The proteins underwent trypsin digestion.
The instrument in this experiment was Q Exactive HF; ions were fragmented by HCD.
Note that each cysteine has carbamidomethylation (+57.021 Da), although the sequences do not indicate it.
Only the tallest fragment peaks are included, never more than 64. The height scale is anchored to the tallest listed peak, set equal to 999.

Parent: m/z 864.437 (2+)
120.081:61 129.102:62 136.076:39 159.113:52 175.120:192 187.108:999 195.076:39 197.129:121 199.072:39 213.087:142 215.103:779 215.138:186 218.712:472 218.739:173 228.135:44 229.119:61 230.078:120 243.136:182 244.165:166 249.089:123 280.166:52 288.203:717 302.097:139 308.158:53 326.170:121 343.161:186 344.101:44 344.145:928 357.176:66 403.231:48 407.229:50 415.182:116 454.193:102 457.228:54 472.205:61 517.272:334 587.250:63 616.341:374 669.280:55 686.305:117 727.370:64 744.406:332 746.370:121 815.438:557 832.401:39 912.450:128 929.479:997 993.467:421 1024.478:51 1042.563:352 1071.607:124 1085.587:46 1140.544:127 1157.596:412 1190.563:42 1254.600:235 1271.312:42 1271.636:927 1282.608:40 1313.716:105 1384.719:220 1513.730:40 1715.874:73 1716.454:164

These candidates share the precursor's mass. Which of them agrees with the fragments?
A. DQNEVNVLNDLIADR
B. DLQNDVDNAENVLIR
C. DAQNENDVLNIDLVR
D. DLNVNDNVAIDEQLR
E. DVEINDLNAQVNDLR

E fits best. Matched b and y ions per candidate: 3 for A, 4 for B, 1 for C, 4 for D and 16 for E.

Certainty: 90%
Labelled peaks: 175.120 [y1], 187.108 [a2], 215.103 [b2], 215.138 [EI-CO internal], 228.135 [IN internal], 229.119 [VE internal], 230.078 [ND internal], 243.136 [EI internal], 288.203 [y2], 343.161 [IND internal], 344.145 [b3], 357.176 [EIN internal], 403.231 [y3], 457.228 [b4], 472.205 [EIND internal], 517.272 [y4], 616.341 [y5], 669.280 [b6-NH3], 686.305 [b6], 727.370 [y6-NH3], 744.406 [y6], 815.438 [y7], 912.450 [y8-NH3], 929.479 [y8], 1042.563 [y9], 1157.596 [y10], 1254.600 [y11-NH3], 1271.636 [y11], 1384.719 [y12]